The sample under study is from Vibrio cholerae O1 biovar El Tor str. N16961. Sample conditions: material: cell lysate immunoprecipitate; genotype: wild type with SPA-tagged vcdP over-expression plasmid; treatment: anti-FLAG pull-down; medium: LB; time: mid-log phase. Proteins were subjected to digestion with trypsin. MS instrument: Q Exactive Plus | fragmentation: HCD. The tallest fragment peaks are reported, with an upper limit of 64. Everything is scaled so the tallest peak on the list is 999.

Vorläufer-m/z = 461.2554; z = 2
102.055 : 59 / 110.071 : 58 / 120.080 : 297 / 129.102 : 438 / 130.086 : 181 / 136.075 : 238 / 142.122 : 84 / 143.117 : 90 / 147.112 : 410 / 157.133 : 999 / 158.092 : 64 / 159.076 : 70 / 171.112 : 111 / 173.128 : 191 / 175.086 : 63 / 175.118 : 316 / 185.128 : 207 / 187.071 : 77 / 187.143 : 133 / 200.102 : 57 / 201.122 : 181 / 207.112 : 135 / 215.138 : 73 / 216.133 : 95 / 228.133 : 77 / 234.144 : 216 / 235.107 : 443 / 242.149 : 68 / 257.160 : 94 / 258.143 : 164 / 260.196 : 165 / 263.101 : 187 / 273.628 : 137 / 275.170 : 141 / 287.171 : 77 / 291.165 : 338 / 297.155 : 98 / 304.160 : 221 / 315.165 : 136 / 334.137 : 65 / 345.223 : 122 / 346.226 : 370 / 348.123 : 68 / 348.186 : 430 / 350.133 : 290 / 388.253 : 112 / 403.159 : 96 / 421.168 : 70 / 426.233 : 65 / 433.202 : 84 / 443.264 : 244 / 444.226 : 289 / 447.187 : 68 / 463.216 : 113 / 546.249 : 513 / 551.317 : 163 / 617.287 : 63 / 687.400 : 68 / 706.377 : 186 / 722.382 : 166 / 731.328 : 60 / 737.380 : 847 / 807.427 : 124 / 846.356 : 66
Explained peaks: 147.112 [y1]; 275.170 [y2]; 388.253 [y3]; 551.317 [y4]; 737.380 [y6]; 185.128 [b2]; 242.149 [b3]; 129.102 [y1-H2O]; 130.086 [y1-NH3]; 257.160 [y2-H2O]; 258.143 [y2-NH3]; 157.133 [a2]; 350.133 [int. GEY]; 463.216 [int. LGEY]; 102.055 [imm. E]; 136.075 [imm. Y]
Proposed peptide: ALGEYLQK [99%]
Mods: none
Monoisotopic mass: 920.4967 Da
Mass error: -0.5 ppm
Backbone bonds with an ion: 6 of 7
Taxon: Vibrio cholerae
Residues the ladder does not order: A1-L2